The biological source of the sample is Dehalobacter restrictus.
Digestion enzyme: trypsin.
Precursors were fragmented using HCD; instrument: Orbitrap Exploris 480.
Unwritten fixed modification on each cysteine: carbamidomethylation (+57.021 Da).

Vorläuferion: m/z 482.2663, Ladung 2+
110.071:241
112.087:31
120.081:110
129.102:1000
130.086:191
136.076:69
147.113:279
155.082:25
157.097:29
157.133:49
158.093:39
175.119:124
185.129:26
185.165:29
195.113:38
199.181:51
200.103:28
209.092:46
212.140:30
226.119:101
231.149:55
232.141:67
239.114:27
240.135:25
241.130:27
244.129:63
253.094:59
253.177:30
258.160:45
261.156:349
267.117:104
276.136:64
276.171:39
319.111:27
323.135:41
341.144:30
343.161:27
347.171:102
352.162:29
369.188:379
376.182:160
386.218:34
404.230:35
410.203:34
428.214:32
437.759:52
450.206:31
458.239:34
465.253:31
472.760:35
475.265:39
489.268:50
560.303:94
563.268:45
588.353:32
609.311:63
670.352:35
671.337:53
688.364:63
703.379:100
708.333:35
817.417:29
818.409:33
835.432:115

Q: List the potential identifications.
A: KFQALN(+0.98)NK [95%]

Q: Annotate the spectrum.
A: 120.081 is imm. F; 129.102 is y1-H2O+; 130.086 is y1-NH3+; 147.113 is y1+; 244.129 is y2-NH3+; 258.160 is b2-H2O+; 261.156 is y2+; 276.171 is b2+; 343.161 is internal LN(+0.98)N; 347.171 is internal FQA; 376.182 is y3+; 386.218 is b3-H2O+; 404.230 is b3+; 428.214 is internal QALN(+0.98); 458.239 is b4-NH3+; 475.265 is b4+; 489.268 is y4+; 560.303 is y5+; 588.353 is b5+; 671.337 is y6-NH3+; 688.364 is y6+; 703.379 is b6+; 817.417 is b7+; 818.409 is y7-NH3+; 835.432 is y7+